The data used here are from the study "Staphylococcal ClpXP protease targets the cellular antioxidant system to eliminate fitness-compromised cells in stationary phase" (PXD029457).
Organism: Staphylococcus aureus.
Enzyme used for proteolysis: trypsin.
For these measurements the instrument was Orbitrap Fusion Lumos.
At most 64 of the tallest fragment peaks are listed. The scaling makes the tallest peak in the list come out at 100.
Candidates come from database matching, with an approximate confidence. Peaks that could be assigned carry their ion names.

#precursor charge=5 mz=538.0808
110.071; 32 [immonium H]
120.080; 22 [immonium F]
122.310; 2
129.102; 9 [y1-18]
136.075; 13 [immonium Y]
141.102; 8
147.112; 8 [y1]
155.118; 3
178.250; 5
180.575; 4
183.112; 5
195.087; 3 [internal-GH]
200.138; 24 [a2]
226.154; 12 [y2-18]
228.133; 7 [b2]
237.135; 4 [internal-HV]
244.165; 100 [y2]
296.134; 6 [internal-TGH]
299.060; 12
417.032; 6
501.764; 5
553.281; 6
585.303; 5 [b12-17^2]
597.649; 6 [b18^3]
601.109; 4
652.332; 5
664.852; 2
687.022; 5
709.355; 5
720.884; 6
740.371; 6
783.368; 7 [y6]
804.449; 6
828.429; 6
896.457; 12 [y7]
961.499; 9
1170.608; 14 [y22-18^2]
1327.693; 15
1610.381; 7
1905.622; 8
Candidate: NLTGHGVGLSLHEAPAHVLNYFDPK [low]
Measured neutral mass: 2685.368 Da